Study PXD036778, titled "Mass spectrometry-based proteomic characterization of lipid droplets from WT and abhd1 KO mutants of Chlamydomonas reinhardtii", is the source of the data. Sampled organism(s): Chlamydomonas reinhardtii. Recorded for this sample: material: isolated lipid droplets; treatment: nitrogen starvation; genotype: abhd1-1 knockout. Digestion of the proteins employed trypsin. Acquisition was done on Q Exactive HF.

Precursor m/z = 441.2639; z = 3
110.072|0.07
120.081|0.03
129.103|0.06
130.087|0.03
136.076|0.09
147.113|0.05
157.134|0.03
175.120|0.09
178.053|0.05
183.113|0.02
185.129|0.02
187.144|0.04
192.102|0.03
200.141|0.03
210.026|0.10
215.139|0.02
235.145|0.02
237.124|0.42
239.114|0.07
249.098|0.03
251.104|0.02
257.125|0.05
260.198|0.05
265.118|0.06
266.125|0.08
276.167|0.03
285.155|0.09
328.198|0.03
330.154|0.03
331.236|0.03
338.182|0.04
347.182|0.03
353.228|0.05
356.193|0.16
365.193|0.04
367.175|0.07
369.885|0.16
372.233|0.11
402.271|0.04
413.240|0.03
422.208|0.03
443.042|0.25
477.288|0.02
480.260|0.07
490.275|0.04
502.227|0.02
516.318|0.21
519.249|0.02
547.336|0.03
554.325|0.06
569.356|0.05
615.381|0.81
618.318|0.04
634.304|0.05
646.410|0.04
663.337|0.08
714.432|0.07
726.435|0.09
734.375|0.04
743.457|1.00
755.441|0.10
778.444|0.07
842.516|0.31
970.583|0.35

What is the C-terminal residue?
Lysine (K).

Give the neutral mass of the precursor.
Computed: 1320.770 Da. Method: (m/z − 1.00728) × 3.

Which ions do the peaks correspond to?
110.072: H immonium
120.081: F immonium
129.103: y1-H2O+
130.087: y1-NH3+
147.113: y1+
187.144: a2+
215.139: b2+
353.228: PVR internal
365.193: HQV internal
367.175: THQ internal
369.885: y9+++
372.233: y6++
477.288: y8-NH3++
480.260: b4+
547.336: y4+
554.325: y9++
646.410: y5+
726.435: y6-NH3+
743.457: y6+
842.516: y7+
970.583: y8+

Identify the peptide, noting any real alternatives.
LTHQVPVRPFK [99%]